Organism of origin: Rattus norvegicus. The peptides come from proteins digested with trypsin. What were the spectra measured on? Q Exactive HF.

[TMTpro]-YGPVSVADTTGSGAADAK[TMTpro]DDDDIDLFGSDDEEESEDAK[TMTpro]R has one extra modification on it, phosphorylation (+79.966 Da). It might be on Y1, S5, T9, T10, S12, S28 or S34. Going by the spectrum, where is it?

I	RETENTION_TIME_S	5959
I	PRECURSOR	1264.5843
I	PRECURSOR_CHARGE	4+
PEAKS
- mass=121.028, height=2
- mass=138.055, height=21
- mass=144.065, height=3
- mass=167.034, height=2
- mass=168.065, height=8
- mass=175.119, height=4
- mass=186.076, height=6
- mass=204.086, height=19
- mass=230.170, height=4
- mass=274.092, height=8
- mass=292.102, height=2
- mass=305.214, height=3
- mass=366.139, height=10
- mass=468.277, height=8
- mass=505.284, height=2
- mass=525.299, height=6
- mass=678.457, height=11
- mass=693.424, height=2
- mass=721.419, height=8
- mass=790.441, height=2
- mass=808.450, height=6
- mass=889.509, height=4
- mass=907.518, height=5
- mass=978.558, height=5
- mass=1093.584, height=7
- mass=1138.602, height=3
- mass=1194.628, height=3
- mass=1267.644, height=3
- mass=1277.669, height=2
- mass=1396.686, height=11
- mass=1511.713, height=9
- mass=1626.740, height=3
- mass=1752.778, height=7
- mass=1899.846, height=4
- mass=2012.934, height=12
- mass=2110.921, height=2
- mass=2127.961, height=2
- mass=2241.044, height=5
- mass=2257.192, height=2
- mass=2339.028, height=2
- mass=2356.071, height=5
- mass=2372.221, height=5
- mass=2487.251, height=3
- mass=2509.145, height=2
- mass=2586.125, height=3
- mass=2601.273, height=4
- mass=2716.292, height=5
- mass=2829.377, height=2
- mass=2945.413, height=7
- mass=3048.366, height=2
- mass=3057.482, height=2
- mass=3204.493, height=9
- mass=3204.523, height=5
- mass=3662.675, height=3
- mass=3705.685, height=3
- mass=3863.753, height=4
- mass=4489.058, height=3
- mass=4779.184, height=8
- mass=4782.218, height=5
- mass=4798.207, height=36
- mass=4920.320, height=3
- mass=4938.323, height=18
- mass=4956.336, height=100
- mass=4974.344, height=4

The modification resides on S28; written in full, [TMTpro]-YGPVSVADTTGSGAADAK[TMTpro]DDDDIDLFGS[Phospho]DDEEESEDAK[TMTpro]R. S28, not S34, is consistent with y9 at 1396.686, y10 at 1511.713 and y11 at 1626.740. Compatible with b19 at 2372.221, b20 at 2487.251 and b24 at 2945.413: S28. Not compatible: S12. Modification at S28 explains b19 at 2372.221, b20 at 2487.251 and b24 at 2945.413; modification at T10 does not.

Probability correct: 99%
Ions assigned: 175.119 y1; 305.214 tag ion; 468.277 b1; 505.284 y6^2; 525.299 b2; 678.457 y3; 693.424 a4; 721.419 b4; 790.441 b5-18; 808.450 b5; 889.509 b6-18; 907.518 b6; 978.558 b7; 1093.584 b8; 1138.602 y7; 1194.628 b9; 1267.644 y8; 1277.669 b10-18; 1396.686 y9; 1511.713 y10; 1626.740 y11; 1752.778 y13-98; 1899.846 y14-98; 2012.934 y15-98; 2110.921 y15; 2127.961 y16-98; 2241.044 y17-98; 2257.192 b18; 2339.028 y17; 2356.071 y18-98; 2372.221 b19; 2487.251 b20; 2586.125 y20-98; 2945.413 b24; 3204.493 y23-98; 3662.675 y29-98